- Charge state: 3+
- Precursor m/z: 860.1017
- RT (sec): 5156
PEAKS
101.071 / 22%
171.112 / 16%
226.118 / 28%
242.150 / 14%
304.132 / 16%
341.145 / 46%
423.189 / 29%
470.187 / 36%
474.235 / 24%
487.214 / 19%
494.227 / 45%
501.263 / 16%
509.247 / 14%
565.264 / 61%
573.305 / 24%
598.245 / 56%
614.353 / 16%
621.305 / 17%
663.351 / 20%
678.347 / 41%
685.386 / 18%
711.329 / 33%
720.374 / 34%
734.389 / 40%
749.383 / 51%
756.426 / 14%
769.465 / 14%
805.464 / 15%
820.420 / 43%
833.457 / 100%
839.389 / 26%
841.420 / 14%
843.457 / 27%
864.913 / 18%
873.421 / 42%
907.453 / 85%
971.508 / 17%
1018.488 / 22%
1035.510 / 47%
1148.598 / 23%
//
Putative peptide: VAVGM[Oxidation]VFLPQDEQLQSAALAAM[Oxidation]EK, secure
Modified residues: oxidation on M5 and oxidation on M22
Formula: C112H184N28O37S2
Theoretical neutral mass: 2577.2819 Da
Precursor mass error: +0.5 ppm
Intensity explained: 88%
From protein: glutamate synthase (ferredoxin) (AXG93_3217s1470, A0A176VWF3)
Organism: Marchantia polymorpha
Precursor neutral mass: 2577.283 Da
Assignments:
b8	833.46
y9	907.45
y5	565.26
int. PQDEQ	598.25
y7	749.38
y10	1035.51
int. PQD	341.15
y4	494.23
y8	820.42
y16^2+	873.42
y6	678.35
int. PQDE	470.19
b7	720.37
int. PQDEQL	711.33
y3	423.19
int. PQ	226.12
y9-CH4SO	843.46
b5	474.24
b6	573.31
y11	1148.60
y10-NH3	1018.49
immonium Q	101.07
y16-NH3^2+	864.91
y7-CH4SO	685.39
y10-CH4SO	971.51
int. VGM[Oxidation]	304.13
y5-CH4SO	501.26
b2	171.11
y6-CH4SO	614.35
a8	805.46
y8-CH4SO	756.43
int. QL	242.15
y16-CH4SO^2+	841.42

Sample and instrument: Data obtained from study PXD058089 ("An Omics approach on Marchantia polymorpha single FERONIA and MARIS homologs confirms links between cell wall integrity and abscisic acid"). Biological source: Marchantia polymorpha. Sample details: run type: fraction series; material: thallus with rhizoids; pooled conditions: Tak-1, Tak-2, Mpfer-1, Mpmri-1; extract: strong cation exchange fractionation; fraction: SCX fraction 5. Protease for the digest: trypsin. Instrument: Q Exactive Plus; fragmentation: HCD.